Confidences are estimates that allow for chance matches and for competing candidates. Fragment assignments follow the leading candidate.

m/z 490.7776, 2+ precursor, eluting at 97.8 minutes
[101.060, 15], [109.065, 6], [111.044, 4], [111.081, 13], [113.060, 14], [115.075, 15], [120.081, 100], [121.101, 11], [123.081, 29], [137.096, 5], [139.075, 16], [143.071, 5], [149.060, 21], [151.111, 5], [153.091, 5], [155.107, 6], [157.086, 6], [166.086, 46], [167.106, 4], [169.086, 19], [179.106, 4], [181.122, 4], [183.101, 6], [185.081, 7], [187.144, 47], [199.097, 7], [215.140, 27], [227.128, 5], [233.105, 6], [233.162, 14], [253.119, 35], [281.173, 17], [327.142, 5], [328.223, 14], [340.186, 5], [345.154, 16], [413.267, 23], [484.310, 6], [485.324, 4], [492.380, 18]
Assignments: 166.086 -> y1, 253.119 -> y2, 215.140 -> b2, 328.223 -> b3, 484.310 -> b5, 187.144 -> a2, 120.081 -> imm. F
Sequence: TIIVGPFSF
Probability: 99%
Other contenders: nothing close
Mods: none
Calculated monoisotopic mass: 979.5379 Da
Precursor mass error: +2.8 ppm
Bond coverage: 5 of 8
From protein: EGF-containing fibulin-like extracellular matrix protein 1 (EFEMP1, Q12805)
Location: 485-493
Peptide ends: one end was not made by the enzyme

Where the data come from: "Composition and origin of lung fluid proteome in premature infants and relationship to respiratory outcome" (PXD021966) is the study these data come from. Sample from Homo sapiens. Global proteomics of tracheal aspirate and plasma from intubated extremely premature infants with lung injury, to find the composition and origin of lung fluid proteins and candidate biomarkers of later respiratory outcome. This deposit contains tracheal aspirate and plasma runs from different infants. Conditions of this sample: material: tracheal aspirate; clinical group: intubated premature infant with lung injury. The enzyme used for digestion was trypsin. Mass spectrometer: Q Exactive. Fragmentation method: HCD.